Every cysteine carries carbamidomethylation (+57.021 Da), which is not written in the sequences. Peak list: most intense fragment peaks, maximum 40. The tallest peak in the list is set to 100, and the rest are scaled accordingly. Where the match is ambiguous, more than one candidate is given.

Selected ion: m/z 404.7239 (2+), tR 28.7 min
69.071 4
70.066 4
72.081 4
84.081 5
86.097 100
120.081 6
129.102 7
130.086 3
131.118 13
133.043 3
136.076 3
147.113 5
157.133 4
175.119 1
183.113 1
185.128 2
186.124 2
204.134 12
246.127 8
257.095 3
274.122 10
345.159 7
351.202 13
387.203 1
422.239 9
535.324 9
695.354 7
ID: CIAIFGK, probability 98%
Explained intensity: 80%; Cleavages seen: 5 of 6; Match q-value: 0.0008; Taxon: Acetivibrio thermocellus; Precursor neutral mass: 807.433 Da
Interpreted peaks:
mz,ion
86.10,L/I immonium
351.20,y3+
204.13,y2+
274.12,b2+
535.32,y5+
246.13,a2+
345.16,b3+
129.10,y1-H2O+
120.08,F immonium
84.08,K-NH3 immonium
147.11,y1+
157.13,internal IA-CO
133.04,a1+
130.09,y1-NH3+
186.12,y2-H2O+
185.13,internal IA

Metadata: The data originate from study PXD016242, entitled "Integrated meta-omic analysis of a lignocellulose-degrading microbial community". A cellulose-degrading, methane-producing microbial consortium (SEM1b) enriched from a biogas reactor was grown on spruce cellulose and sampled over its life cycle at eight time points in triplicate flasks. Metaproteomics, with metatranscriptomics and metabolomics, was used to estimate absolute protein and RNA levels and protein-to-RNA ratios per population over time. Experimental condition: organism: SEM1b microbial consortium (Ruminiclostridium thermocellum, Coprothermobacter proteolyticus, Methanothermobacter thermautotrophicus and others); material: cells from culture; medium: spruce cellulose medium; time: 23 h. enzyme=trypsin. Mass spectrometer Q Exactive, fragmentation HCD.